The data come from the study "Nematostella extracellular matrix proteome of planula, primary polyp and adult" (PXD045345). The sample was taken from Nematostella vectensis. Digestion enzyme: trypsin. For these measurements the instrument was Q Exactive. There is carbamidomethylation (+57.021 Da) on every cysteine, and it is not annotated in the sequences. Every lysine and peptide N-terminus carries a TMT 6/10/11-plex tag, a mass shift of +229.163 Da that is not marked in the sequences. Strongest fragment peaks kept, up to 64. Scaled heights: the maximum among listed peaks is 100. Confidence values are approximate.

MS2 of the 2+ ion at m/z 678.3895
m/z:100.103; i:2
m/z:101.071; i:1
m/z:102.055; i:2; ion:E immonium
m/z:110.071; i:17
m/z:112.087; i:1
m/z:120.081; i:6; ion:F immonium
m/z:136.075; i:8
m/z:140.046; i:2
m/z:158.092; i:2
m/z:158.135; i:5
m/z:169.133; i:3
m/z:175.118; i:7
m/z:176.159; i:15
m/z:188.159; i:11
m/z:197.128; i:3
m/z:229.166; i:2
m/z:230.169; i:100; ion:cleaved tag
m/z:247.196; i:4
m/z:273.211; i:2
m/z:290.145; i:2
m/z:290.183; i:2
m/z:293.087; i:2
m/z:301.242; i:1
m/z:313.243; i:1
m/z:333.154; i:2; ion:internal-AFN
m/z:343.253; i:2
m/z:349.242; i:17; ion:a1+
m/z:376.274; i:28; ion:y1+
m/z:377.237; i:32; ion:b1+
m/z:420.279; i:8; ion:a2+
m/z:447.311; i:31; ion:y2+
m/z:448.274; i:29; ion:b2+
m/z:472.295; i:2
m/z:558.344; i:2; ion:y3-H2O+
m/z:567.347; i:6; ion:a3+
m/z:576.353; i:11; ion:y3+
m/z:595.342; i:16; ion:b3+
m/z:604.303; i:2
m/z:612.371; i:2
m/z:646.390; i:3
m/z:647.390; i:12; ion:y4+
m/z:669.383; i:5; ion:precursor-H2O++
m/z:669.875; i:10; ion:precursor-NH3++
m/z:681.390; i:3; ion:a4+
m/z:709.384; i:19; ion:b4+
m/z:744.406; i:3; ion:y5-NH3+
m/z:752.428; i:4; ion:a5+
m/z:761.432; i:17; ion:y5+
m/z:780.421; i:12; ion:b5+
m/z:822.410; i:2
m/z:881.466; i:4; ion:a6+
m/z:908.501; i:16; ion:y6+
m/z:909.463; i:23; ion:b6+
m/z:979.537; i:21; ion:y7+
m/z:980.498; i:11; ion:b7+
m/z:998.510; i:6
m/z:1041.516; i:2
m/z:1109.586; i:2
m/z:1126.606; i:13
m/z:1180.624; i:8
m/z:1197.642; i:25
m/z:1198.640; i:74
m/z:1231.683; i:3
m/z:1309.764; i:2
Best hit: FAFNAEAK
Estimated confidence: confident, 99%
Modified residues: only the fixed ones; Molecular formula: C58[13C]8H100N12[15N]2O16; Calculated mass: 1354.7651 Da; Precursor mass error: -0.5 ppm; Matched intensity: 65%; Cleavages seen: 7 of 7; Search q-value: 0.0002; Protein match: Inorganic pyrophosphatase (NEMVEDRAFT_v1g191879, A7SNY2)